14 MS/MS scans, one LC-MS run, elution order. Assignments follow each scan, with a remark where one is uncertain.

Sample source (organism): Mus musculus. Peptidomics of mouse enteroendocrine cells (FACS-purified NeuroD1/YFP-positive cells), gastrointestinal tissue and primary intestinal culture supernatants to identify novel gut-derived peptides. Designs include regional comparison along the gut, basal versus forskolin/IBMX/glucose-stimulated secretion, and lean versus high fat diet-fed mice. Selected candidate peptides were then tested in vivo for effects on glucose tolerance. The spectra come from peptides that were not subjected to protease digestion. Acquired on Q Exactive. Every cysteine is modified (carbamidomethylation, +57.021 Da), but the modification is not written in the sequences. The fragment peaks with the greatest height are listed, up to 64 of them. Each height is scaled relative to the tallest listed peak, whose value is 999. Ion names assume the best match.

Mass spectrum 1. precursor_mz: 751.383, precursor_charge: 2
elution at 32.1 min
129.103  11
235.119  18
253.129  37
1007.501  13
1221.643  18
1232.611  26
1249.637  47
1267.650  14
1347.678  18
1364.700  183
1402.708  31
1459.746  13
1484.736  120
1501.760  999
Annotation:
253.13 → y2 +PH
1249.64 → b10
235.12 → y2-H2O
1007.50 → b8-NH3
1232.61 → b10-NH3
1221.64 → a10
1501.76 → parent
Putative IDs:
- RRPTEQQQPQPH	tentative

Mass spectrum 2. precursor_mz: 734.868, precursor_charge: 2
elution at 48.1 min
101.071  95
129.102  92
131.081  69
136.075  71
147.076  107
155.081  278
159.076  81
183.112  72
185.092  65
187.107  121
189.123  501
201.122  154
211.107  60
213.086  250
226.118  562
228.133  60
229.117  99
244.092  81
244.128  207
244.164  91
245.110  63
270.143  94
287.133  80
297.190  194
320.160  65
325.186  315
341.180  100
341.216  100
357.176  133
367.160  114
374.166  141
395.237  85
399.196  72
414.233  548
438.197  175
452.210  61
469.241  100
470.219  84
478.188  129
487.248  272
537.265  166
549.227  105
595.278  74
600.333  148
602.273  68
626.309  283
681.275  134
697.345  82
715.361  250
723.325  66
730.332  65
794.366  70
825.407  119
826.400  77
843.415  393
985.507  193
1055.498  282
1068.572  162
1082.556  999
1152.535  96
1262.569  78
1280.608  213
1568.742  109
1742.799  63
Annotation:
189.12 → y2 +VA
414.23 → y5 +PGA
626.31 → y7 +PD
201.12 → b2 +IS
487.25 → b5 +SAQ
600.33 → b6 +L
715.36 → b7 +D
843.42 → b8 +Q
1055.50 → b10 +PD
1152.54 → b11 +P
1280.61 → b13 +GA
183.11 → b2-H2O
270.14 → b3-H2O
341.18 → b4-H2O
469.24 → b5-H2O
470.22 → b5-NH3
697.35 → b7-H2O
825.41 → b8-H2O
826.40 → b8-NH3
226.12 → PGA internal
228.13 → GAV internal
287.13 → SAQ internal
325.19 → PGAV internal
357.18 → QLD internal
367.16 → PDPG internal
374.17 → SSAQ internal
438.20 → QPDP internal
537.27 → PDPGAV internal
101.07 → immonium Q
Putative IDs:
- ISSAQLDQPDPGAVA	confident
Monoisotopic mass: 1467.7205 Da

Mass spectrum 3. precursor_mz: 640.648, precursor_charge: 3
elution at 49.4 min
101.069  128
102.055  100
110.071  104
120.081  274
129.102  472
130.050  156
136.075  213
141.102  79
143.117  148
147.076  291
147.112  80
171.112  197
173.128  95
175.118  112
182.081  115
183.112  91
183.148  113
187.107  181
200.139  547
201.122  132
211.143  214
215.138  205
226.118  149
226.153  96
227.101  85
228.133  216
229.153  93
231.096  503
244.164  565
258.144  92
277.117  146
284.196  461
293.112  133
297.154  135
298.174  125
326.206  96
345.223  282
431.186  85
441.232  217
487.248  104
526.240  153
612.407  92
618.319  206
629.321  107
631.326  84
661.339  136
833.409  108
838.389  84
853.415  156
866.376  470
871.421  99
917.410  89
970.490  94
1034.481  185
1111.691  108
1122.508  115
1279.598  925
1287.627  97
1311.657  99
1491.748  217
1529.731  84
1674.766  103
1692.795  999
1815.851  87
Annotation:
175.12 → y1 +R
345.22 → y3 +GL
618.32 → y6 +SAD
833.41 → y8 +SQ
1034.48 → y10 +NS
1529.73 → y14
1692.80 → y15 +Y
228.13 → b2 +NI
661.34 → b5 +YRN
838.39 → y15-NH3^2
200.14 → a2
101.07 → immonium Q
136.08 → immonium Y
Putative IDs:
- NIYRNPQNSSQSADGLR	confident
Monoisotopic mass: 1918.9246 Da

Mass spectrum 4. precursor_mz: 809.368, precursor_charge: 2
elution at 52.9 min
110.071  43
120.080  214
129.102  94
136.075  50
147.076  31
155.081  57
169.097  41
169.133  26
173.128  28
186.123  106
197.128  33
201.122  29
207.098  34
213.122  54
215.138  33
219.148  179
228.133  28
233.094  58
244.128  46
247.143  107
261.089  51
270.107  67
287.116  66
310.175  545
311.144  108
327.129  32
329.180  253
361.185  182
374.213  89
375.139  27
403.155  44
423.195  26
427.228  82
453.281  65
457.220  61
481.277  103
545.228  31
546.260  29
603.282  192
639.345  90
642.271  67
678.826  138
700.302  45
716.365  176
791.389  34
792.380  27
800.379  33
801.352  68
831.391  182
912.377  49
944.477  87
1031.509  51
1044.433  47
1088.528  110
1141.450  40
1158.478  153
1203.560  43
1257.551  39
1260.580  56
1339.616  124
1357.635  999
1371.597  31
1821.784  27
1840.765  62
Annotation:
287.12 → y2 +MH
457.22 → y4 +GI
700.30 → y6 +NE
801.35 → y7 +T
1044.43 → y9 +DQ
1158.48 → y10 +N
1257.55 → y11 +V
1371.60 → y12 +N
247.14 → b2 +FV
361.19 → b3 +N
912.38 → y8-NH3
1141.45 → y10-NH3
219.15 → a2
427.23 → VNVN internal
110.07 → immonium H
120.08 → immonium F
Putative IDs:
- FVNVNDQTNEGIMH	confident
Monoisotopic mass: 1616.7253 Da

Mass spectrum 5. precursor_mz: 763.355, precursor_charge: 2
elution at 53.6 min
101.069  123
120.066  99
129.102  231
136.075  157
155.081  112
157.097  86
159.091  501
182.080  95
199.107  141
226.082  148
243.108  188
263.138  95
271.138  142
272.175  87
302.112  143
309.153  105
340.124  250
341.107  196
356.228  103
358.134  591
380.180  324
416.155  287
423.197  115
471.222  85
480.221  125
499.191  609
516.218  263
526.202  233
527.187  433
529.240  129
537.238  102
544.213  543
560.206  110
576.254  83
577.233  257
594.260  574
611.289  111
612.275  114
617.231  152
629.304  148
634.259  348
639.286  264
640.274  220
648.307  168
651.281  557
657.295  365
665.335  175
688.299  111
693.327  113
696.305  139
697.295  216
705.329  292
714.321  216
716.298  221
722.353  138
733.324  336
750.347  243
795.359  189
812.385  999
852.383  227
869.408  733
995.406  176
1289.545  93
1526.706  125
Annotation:
120.07 → y1 +T
812.39 → y8
869.41 → y9 +G
243.11 → b2 +QN
358.13 → b3 +D
544.21 → b4 +W
657.30 → b5 +I
714.32 → b6 +G
795.36 → y8-NH3
852.38 → y9-NH3
226.08 → b2-NH3
340.12 → b3-H2O
341.11 → b3-NH3
526.20 → b4-H2O
527.19 → b4-NH3
639.29 → b5-H2O
640.27 → b5-NH3
696.31 → b6-H2O
697.30 → b6-NH3
1289.55 → b12-H2O
101.07 → a1
516.22 → a4
629.30 → a5
129.10 → GV-CO internal
155.08 → GP internal
157.10 → GV internal
271.14 → NGV internal
302.11 → DW internal
309.15 → PPN internal
416.16 → NDW internal
423.20 → PPNN internal
529.24 → NDWI internal
537.24 → PPNNN internal
594.26 → PPNNNG internal
159.09 → immonium W
Putative IDs:
- QNDWIGPPNNNGVT	fairly confident
Monoisotopic mass: 1524.6957 Da

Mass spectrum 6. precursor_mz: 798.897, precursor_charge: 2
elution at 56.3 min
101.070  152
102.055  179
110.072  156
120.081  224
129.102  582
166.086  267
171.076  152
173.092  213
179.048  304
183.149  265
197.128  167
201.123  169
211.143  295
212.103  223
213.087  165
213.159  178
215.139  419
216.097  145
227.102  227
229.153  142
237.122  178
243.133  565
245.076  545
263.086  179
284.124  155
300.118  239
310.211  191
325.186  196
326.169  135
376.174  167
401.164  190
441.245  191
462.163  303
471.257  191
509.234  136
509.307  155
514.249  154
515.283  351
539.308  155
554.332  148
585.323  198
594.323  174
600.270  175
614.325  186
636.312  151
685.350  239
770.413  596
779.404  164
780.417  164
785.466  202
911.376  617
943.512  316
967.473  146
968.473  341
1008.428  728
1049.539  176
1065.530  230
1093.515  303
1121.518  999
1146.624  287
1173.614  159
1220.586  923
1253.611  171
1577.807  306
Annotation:
166.09 → y1 +F
237.12 → y2 +A
594.32 → y6
779.40 → y8 +GQ
1065.53 → y11 +SQA
171.08 → b2-H2O
300.12 → b3-H2O
401.16 → b4-H2O
514.25 → b5-H2O
636.31 → b13-H2O^2
101.07 → immonium Q
102.06 → immonium E
120.08 → immonium F
Putative IDs:
- TSETLSQAGQKASAAF	fairly confident
Monoisotopic mass: 1595.7791 Da

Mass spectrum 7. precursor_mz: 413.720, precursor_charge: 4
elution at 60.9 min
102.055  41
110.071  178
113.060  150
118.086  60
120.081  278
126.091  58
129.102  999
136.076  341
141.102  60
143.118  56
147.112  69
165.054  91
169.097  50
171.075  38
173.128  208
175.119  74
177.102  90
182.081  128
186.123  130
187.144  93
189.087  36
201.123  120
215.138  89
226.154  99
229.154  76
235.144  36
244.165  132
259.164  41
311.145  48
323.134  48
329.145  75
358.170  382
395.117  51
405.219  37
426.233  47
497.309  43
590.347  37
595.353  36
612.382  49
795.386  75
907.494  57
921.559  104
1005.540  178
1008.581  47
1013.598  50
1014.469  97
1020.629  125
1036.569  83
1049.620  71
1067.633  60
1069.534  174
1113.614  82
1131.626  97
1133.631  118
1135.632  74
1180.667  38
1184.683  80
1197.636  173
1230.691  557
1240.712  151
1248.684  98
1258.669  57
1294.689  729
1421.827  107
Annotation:
182.08 → y1 +Y
1069.53 → y9
1197.64 → y10 +K
1294.69 → y11 +P
186.12 → b2 +GK
358.17 → b4 +GD
1005.54 → y9-CH4SO
1133.63 → y10-CH4SO
1230.69 → y11-CH4SO
169.10 → b2-NH3
171.08 → b4-NH3^2
136.08 → immonium Y
Putative IDs:
- GKGDPKKPRGKM[Oxidation]SSY	fairly confident
Monoisotopic mass: 1650.8512 Da

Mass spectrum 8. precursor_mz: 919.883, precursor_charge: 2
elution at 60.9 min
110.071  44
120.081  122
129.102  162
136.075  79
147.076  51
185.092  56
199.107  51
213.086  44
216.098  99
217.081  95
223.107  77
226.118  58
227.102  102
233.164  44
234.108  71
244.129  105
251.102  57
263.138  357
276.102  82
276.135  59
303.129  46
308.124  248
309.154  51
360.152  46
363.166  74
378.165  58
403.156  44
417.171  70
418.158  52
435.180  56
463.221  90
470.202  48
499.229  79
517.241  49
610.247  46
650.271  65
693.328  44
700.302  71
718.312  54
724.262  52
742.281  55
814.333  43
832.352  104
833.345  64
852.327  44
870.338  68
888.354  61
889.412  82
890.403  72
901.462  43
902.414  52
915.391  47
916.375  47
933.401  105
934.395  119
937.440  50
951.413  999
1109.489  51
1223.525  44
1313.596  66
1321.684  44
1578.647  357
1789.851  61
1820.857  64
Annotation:
234.11 → y2 +NT
378.17 → y4 +GS
435.18 → y5 +G
650.27 → y8 +GSA
951.41 → y11 +PGF
251.10 → b2 +SY
308.12 → b3 +G
888.35 → b8
216.10 → y2-H2O
217.08 → y2-NH3
303.13 → y3-H2O
360.15 → y4-H2O
417.17 → y5-H2O
418.16 → y5-NH3
933.40 → y11-H2O
934.40 → y11-NH3
742.28 → b7-H2O
870.34 → b8-H2O
223.11 → a2
226.12 → QP internal
276.10 → GMS internal
276.14 → FQ internal
363.17 → SFQ internal
517.24 → PGFGSA internal
120.08 → immonium F
136.08 → immonium Y
Putative IDs:
- SYGMSSFQPGFGSAGGSNT	fairly confident
Monoisotopic mass: 1837.7577 Da

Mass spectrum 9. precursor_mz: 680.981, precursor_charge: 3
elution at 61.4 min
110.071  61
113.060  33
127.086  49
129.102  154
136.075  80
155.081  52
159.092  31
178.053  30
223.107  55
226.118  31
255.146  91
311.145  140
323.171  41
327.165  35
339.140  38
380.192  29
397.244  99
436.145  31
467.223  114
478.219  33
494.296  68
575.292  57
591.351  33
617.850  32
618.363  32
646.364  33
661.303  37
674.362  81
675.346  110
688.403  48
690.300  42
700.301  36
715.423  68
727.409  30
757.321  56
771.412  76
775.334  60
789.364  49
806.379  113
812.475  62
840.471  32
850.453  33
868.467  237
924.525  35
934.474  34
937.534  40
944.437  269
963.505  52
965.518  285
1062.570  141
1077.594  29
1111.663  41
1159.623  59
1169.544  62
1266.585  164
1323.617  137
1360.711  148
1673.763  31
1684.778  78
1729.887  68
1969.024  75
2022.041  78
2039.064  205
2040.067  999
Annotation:
255.15 → y2 +VH
467.22 → y4 +PD
661.30 → y6 +GH
944.44 → y8 +PW
1169.54 → y10 +PQ
1266.59 → y11 +P
1323.62 → y12 +G
1684.78 → y15 +PTY
775.33 → b10
339.14 → b6-H2O
700.30 → b9-H2O
757.32 → b10-H2O
323.17 → PPQ internal
380.19 → GPPQ internal
478.22 → PWGH internal
690.30 → PWGHPD internal
110.07 → immonium H
136.08 → immonium Y
159.09 → immonium W
Putative IDs:
- AGGGGGPTYGPPQPWGHPDVH	fairly confident
Monoisotopic mass: 2039.9238 Da
Probably co-isolated: SYPARVPPPPPIA [z=2] - y4 397.24, y5 494.30, b5 575.29, y6 591.35, b6 674.36, y7 688.40, b7 771.41, b8 868.47, b9 965.52, b10 1062.57, y11 1111.66, b11 1159.62

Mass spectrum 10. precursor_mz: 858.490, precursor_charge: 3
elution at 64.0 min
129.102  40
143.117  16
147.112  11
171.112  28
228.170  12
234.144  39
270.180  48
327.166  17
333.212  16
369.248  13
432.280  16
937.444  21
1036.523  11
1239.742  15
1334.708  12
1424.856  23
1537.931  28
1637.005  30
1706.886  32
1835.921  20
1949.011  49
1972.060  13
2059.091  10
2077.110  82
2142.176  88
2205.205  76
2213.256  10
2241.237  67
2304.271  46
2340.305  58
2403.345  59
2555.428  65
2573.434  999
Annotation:
147.11 → y1 +K
234.14 → y2 +S
333.21 → y3 +V
432.28 → y4 +V
937.44 → y9
1334.71 → y13
1706.89 → y16 +TRD
1835.92 → y17 +E
1949.01 → y18 +I
2077.11 → y19 +K
2205.21 → y20 +K
2304.27 → y21 +V
2403.35 → y22 +V
171.11 → b2 +AV
270.18 → b3 +V
369.25 → b4 +V
1239.74 → b11
1424.86 → b13 +GK
1537.93 → b14 +L
1637.01 → b15 +V
2142.18 → b20
2241.24 → b21 +V
2340.31 → b22 +V
129.10 → y1-H2O
2059.09 → y19-H2O
143.12 → a2
2213.26 → a21
2573.43 → parent
228.17 → VK internal
Putative IDs:
- AVVVKKIETRDGKLVSESSDVVSK	confident
Monoisotopic mass: 2572.4436 Da

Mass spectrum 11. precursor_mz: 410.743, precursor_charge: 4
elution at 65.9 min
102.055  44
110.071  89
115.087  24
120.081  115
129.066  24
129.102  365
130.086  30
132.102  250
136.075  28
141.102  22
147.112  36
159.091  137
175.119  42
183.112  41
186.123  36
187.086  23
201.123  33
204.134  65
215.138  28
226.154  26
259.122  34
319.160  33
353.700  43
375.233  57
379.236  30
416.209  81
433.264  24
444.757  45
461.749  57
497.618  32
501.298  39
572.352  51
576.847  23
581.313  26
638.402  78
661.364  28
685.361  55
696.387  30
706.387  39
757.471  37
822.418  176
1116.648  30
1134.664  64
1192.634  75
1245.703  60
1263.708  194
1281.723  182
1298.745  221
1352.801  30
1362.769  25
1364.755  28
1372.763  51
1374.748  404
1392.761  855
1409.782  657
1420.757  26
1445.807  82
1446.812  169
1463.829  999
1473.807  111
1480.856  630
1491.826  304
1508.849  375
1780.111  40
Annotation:
132.10 → y1 +I
638.40 → b6
576.85 → b10^2
1281.72 → b11 +E
1409.78 → b12 +Q
1508.85 → b13 +V
1134.66 → b10-H2O
1263.71 → b11-H2O
1392.76 → b12-NH3
696.39 → b12-H2O^2
1491.83 → b13-NH3
141.10 → a2
1480.86 → a13
186.12 → KG internal
102.06 → immonium E
Putative IDs:
- APRKGKEKKEEQVI	fairly confident
Monoisotopic mass: 1638.9417 Da

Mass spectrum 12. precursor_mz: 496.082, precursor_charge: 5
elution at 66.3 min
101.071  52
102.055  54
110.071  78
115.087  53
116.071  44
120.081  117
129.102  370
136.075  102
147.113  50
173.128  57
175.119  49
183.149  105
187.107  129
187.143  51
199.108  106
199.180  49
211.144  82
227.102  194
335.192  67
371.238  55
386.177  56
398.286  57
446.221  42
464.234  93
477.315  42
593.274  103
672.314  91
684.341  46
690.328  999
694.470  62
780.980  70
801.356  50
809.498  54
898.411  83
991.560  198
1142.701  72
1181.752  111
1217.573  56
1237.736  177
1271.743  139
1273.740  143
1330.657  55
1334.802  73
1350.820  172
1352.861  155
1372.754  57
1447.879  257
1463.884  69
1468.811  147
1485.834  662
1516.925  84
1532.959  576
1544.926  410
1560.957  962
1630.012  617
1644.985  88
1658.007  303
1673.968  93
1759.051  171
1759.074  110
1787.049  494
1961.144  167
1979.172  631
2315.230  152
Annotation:
147.11 → y1 +K
335.19 → y3 +TS
464.23 → y4 +E
593.27 → y5 +E
690.33 → y6 +P
398.29 → b3 +RLK
694.47 → b6 +PAK
809.50 → b7 +D
1237.74 → b11
1447.88 → b13 +PL
1560.96 → b14 +L
780.98 → b14^2
1658.01 → b15 +P
1787.05 → b16 +E
129.10 → y1-H2O
446.22 → y4-H2O
672.31 → y6-H2O
801.36 → y7-H2O
898.41 → y8-H2O
1532.96 → a14
1630.01 → a15
1759.05 → a16
102.06 → immonium E
Putative IDs:
- RLKPAKDKDGKPLLPEPEETSK	confident
Monoisotopic mass: 2475.3697 Da

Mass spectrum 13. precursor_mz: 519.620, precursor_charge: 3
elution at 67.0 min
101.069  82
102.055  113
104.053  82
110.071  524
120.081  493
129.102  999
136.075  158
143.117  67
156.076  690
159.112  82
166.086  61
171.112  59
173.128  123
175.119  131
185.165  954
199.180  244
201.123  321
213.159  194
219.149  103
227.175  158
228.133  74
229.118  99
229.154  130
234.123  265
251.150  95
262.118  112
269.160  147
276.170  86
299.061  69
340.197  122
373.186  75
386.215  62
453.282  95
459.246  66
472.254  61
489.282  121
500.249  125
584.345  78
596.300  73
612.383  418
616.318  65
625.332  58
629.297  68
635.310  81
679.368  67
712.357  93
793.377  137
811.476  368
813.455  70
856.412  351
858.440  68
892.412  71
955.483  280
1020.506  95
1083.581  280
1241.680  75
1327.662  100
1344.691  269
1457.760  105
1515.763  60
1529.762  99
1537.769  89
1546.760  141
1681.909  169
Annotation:
156.08 → y1 +H
269.16 → y2 +L
340.20 → y3 +A
453.28 → y4 +I
625.33 → y6 +GD
712.36 → y7 +S
856.41 → y9 +GS
955.48 → y10 +V
1083.58 → y11 +K
1344.69 → y13 +NF
1457.76 → y14 +I
213.16 → b2 +VI
251.15 → y2-H2O
1327.66 → y13-NH3
584.35 → b5-H2O
185.17 → a2
201.12 → DI-CO internal
228.13 → IN internal
229.12 → DI internal
234.12 → NF-CO internal
262.12 → NF internal
276.17 → FK internal
489.28 → NFKV internal
110.07 → immonium H
120.08 → immonium F
Putative IDs:
- VINFKVGSSGDIALH	confident
Monoisotopic mass: 1555.8358 Da

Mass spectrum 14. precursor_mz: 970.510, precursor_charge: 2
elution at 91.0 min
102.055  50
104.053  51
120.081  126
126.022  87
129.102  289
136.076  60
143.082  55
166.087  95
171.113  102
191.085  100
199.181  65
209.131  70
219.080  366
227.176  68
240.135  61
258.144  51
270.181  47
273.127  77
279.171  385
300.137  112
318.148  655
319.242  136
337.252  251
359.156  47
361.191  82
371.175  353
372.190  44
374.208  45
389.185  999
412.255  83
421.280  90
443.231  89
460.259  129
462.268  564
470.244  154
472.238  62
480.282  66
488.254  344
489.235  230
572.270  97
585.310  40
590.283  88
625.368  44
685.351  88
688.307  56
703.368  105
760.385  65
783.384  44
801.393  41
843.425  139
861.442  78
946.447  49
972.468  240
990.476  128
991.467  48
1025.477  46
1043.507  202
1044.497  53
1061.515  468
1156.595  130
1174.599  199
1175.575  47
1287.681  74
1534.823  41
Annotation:
166.09 → y1 +F
279.17 → y2 +I
219.08 → b2 +SM
318.15 → b3 +V
389.19 → b4 +A
488.25 → b5 +V
585.31 → b6 +P
300.14 → b3-H2O
371.18 → b4-H2O
470.24 → b5-H2O
191.09 → a2
361.19 → a4
460.26 → a5
171.11 → VA internal
199.18 → II-CO internal
227.18 → II internal
270.18 → VAV internal
359.16 → GTEA internal
374.21 → PLY internal
489.24 → PLYD internal
590.28 → PLYDT internal
703.37 → PLYDTL internal
102.06 → immonium E
104.05 → immonium M
120.08 → immonium F
136.08 → immonium Y
Putative IDs:
- SMVAVPLYDTLGTEAIIF	fairly confident
Monoisotopic mass: 1939.0013 Da